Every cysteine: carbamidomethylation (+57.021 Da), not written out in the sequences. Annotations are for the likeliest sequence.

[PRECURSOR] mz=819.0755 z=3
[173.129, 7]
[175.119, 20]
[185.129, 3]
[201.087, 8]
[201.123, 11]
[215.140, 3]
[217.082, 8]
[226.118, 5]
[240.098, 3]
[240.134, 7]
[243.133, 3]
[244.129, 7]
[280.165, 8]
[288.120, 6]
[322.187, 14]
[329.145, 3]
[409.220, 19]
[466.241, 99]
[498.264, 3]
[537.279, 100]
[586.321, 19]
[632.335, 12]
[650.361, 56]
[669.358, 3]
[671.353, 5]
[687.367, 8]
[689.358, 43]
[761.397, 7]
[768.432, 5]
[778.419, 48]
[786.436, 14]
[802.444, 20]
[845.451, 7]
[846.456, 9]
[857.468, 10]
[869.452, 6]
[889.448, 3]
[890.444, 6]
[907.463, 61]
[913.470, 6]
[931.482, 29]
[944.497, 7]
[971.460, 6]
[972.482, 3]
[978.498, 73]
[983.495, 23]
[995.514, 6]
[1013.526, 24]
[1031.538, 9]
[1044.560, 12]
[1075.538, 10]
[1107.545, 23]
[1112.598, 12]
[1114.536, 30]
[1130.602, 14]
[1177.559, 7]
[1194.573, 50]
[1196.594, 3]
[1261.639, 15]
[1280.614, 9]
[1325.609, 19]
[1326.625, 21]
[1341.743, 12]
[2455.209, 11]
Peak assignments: 173.129: internal VT-CO, 175.119: y1, 185.129: internal LA, 201.087: internal EA, 201.123: internal VT, 217.082: internal SE, 226.118: b2-H2O, 244.129: b2, 288.120: internal SEA, 322.187: y2, 329.145: internal AEQ, 409.220: y3, 466.241: y4, 537.279: y5, 586.321: b6, 650.361: y6, 669.358: b7-H2O, 687.367: b7, 761.397: y7-NH3, 768.432: b8-H2O, 778.419: y7, 786.436: b8, 857.468: b9, 889.448: y8-H2O, 890.444: y8-NH3, 907.463: y8, 944.497: b10, 978.498: y9, 1013.526: b11-H2O, 1031.538: b11, 1107.545: y10, 1112.598: b12-H2O, 1130.602: b12, 1177.559: y11-NH3, 1194.573: y11, 1261.639: b13, 1325.609: y12, 2455.209: prec
Top candidate: DKSVGVTVASSVMSEAEQLAGSFR
Estimated confidence: 99%
Other contenders: none
Mods: none; Precursor mass error: -0.6 ppm; Matched intensity: 73%; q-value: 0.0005; Taxon: Nematostella vectensis; Measured neutral mass: 2454.205 Da

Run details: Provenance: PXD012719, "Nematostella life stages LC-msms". The sample was prepared from Nematostella vectensis. Protease for the digest: trypsin. Measurements were performed with Q Exactive as the instrument. Peaks come from MaxQuant's processed lists, in which most multiply charged fragments are given as 1+.